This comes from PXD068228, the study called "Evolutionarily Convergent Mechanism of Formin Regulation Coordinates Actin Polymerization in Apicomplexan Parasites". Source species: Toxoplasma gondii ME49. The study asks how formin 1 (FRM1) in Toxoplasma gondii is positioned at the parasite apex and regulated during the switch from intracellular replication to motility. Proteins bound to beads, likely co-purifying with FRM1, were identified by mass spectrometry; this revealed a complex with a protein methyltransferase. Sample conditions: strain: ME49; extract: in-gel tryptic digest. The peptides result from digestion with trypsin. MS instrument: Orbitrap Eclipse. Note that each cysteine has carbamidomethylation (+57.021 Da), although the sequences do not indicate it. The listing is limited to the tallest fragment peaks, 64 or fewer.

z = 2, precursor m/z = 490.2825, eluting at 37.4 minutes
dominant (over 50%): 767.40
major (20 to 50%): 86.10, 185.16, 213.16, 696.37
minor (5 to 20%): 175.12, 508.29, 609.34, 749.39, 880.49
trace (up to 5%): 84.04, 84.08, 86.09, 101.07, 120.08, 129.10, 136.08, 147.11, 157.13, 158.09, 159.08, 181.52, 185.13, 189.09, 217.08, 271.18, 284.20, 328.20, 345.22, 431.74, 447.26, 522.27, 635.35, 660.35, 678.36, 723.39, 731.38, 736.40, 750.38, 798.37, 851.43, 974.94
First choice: VLASTYGIR - 99%
Modified residues: none
Elemental formula: C44H74N12O13
Calculated mass: 978.5498 Da
Mass error: +0.6 ppm
Backbone bonds with an ion: 7 of 8
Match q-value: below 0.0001
Taxon: Toxoplasma gondii
Marked peaks: 175.12 is y1, 345.22 is y3, 508.29 is y4, 609.34 is y5, 696.37 is y6, 767.40 is y7, 880.49 is y8, 213.16 is b2, 284.20 is b3, 158.09 is y1-NH3, 271.18 is y2-NH3, 328.20 is y3-NH3, 678.36 is y6-H2O, 749.39 is y7-H2O, 750.38 is y7-NH3, 431.74 is y8-H2O^2, 185.16 is a2, 157.13 is int(LA-CO), 159.08 is int(AS), 185.13 is int(LA), 189.09 is int(ST), 86.10 is immonium L/I, 136.08 is immonium Y